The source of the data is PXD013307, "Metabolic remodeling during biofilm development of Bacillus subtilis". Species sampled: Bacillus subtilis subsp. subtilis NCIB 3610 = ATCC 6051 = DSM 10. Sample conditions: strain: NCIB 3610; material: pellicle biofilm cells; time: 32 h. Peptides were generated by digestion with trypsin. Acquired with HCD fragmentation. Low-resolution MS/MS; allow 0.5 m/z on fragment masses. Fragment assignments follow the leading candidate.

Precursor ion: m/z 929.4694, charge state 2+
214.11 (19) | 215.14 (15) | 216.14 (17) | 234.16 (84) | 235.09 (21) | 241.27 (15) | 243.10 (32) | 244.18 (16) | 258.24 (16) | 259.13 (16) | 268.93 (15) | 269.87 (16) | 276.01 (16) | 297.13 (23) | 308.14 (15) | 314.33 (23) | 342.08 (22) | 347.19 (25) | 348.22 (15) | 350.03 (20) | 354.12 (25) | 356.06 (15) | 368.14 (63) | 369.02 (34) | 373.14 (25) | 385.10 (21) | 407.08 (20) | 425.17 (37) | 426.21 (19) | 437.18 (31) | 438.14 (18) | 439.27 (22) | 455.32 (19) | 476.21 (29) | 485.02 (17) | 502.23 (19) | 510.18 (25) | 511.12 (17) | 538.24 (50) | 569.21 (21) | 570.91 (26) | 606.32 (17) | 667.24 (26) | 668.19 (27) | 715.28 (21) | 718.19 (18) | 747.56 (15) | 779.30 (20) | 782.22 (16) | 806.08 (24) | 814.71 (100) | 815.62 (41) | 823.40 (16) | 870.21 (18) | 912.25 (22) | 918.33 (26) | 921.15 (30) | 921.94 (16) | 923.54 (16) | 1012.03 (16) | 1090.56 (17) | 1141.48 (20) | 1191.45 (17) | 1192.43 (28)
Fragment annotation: [(234.16, "y2 +SK"), (347.19, "y3 +L"), (476.21, "y4 +E"), (918.33, "y8"), (1090.56, "y10 +TA"), (1191.45, "y11 +T"), (814.71, "y15^2"), (368.14, "b3 +VMH"), (425.17, "b4 +G"), (538.24, "b5 +L"), (667.24, "b6 +E"), (216.14, "y2-H2O"), (350.03, "b3-H2O"), (407.08, "b4-H2O"), (510.18, "a5")]
ID: VMHGLETTAAELEELSK - 99%
Elemental formula: C79H132N20O29S | Calculated monoisotopic mass: 1856.9190 Da | Precursor mass error: +2.8 ppm | Share of listed intensity explained: 36% | Cleavages seen: 10 of 16 | Protein's organism: Bacillus subtilis | Neutral mass: 1856.924 Da